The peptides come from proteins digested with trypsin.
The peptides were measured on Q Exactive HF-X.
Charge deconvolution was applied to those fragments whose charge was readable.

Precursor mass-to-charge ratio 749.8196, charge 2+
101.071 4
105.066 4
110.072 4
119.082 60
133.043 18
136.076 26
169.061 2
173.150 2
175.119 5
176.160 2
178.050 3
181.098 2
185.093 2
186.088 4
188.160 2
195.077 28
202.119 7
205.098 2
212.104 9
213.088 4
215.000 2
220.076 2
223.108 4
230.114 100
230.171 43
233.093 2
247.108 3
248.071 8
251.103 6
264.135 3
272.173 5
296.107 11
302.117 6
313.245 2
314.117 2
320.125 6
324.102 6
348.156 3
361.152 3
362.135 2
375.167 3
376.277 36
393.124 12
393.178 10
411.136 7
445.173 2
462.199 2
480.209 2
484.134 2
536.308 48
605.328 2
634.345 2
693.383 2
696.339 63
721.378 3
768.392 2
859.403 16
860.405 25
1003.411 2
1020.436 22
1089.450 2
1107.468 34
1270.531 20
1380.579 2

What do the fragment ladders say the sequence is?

Precursor record: m/z 749.8196 | charge 2+ | neutral mass 1497.625 Da.

y ladder, read from the C-terminal end, beginning with water plus a proton (19.018):
y1 376.277: +357.259 = K(+229.16)
y2 536.308: +160.031 = C(+57.02)
y3 696.339: +160.031 = C(+57.02)
y4 859.403: +163.064 = Y
Whole peptide (MH+) minus the last y ion: 639.23 = a gap that this step does not resolve

b series, reading in from the N-terminus, initial value a proton (1.007):
b2 230.114: +229.107 = tentatively Q + T, order unknown
b3 393.178: +163.064 = Y
b4 480.209: +87.031 = S

Between the cleavages of b 480.209 and y 859.403, by the precursor mass: 160.03 = C(+57.02)

Combined: (229.107 Da)YSC(+57.02)YC(+57.02)C(+57.02)K(+229.16). These steps give only the mass of each gap.

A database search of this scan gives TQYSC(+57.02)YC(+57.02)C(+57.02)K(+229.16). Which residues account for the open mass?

229.107 Da is TQ, whose residues add up to 229.106.
Its calculated mass is 1497.625 Da, and the precursor gives 1497.625.

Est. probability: 99%
Marked peaks: 101.071 (imm. Q); 133.043 (imm. C(cam)); 136.076 (imm. Y); 202.119 (a2); 212.104 (b2-H2O); 213.088 (b2-NH3); 220.076 (internal-SC(+57.02)-CO); 223.108 (internal-YS-CO); 230.114 (b2); 230.171 (cleaved tag); 233.093 (internal-YS-H2O); 248.071 (internal-SC(+57.02)); 251.103 (internal-YS); 296.107 (internal-C(+57.02)Y-CO); 324.102 (internal-C(+57.02)Y); 375.167 (b3-H2O); 376.277 (y1); 393.124 (internal-YSC(+57.02)-H2O); 393.178 (b3); 411.136 (internal-YSC(+57.02)); 462.199 (b4-H2O); 480.209 (b4); 484.134 (internal-C(+57.02)YC(+57.02)); 536.308 (y2); 696.339 (y3); 859.403 (y4)